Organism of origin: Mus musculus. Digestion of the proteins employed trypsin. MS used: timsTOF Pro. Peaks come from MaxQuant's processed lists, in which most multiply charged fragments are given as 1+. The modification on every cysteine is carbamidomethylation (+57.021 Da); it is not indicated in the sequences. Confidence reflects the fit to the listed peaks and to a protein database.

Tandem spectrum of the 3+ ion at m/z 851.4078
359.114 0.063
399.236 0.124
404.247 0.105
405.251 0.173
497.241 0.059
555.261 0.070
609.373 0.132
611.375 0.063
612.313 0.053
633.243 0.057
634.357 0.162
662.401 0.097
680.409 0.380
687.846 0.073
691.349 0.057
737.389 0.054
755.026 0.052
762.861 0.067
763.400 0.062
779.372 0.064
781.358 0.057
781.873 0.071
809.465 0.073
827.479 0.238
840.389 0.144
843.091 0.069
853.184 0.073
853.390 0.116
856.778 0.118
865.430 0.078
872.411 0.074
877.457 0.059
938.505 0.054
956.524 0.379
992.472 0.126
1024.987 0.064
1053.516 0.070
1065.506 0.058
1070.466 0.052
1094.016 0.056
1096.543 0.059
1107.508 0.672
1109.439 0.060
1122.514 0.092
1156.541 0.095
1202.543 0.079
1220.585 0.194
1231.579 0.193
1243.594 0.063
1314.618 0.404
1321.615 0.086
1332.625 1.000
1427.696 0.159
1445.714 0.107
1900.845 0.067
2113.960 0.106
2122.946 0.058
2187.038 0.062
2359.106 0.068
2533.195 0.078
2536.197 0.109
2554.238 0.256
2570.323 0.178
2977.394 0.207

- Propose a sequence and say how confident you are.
  EIRPLAFECDTLDN(+0.98)NEMVASVK
Match confidence: probable, 85%
Alternatives: EIRPLAFECDTLDNN(+0.98)EMVASVK [unlikely, 15%]
These differ only in where the modification sits.

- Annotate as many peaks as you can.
  b3 (399.236) | y4 (404.247) | b5 (609.373) | y6 (634.357) | b6-H2O (662.401) | b6 (680.409) | y7 (763.400) | b7-H2O (809.465) | b7 (827.479) | y8 (877.457) | b8-H2O (938.505) | b8 (956.524) | y9 (992.472) | y10 (1107.508) | y11 (1220.585) | b10 (1231.579) | b11-H2O (1314.618) | y12 (1321.615) | b11 (1332.625) | b12-H2O (1427.696) | b12 (1445.714) | b16-H2O (1900.845)